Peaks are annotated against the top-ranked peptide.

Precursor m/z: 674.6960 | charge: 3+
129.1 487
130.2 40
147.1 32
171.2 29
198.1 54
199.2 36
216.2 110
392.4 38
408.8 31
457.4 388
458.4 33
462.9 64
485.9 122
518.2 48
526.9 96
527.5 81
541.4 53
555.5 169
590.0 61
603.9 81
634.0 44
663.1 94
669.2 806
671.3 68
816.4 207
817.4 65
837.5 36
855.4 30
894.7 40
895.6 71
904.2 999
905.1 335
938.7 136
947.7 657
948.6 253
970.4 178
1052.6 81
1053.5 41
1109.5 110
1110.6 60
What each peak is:
904.2: y(18)²⁺
947.7: y(19)²⁺
129.1: y(1)-H2O
457.4: y(9)²⁺
816.4: y(8)
970.4: y(10)
555.5: b(11)²⁺
938.7: b(19)²⁺ or y(19)-H2O²⁺
485.9: y(10)²⁺
216.2: b(2)
1109.5: b(11)
526.9: b(10)²⁺
603.9: b(12)²⁺
1052.6: b(10)
817.4: y(8) M+1
462.9: b(9)²⁺
1110.6: b(11) M+1
198.1: b(2)-H2O
634.0: y(13)²⁺
1053.5: b(10) M+1
392.4: y(4)
147.1: y(1)
408.8: y(8)²⁺
855.4: y(17)²⁺
Candidate sequences:
1) KSPSRLSPAQGPPQAQSSAK (prob. 99%)
Elemental formula: C85H144N28O29; Theoretical neutral mass: 2021.0654 Da; Share of listed intensity explained: 67%; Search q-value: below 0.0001; Source protein: WD repeat-containing protein 91 (Wdr91, Q7TMQ7); Protein positions: 272-291; Organism: Mus musculus; Measured neutral mass: 2021.066 Da

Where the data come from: Organism(s): Mus musculus. Sample conditions: strain: Swiss; material: brain synaptic membrane fraction; time: postnatal day 15. Protein digestion was performed with trypsin. The spectra come from Orbitrap Fusion, and fragmentation was by HCD. Fragment tolerance: 0.5 m/z.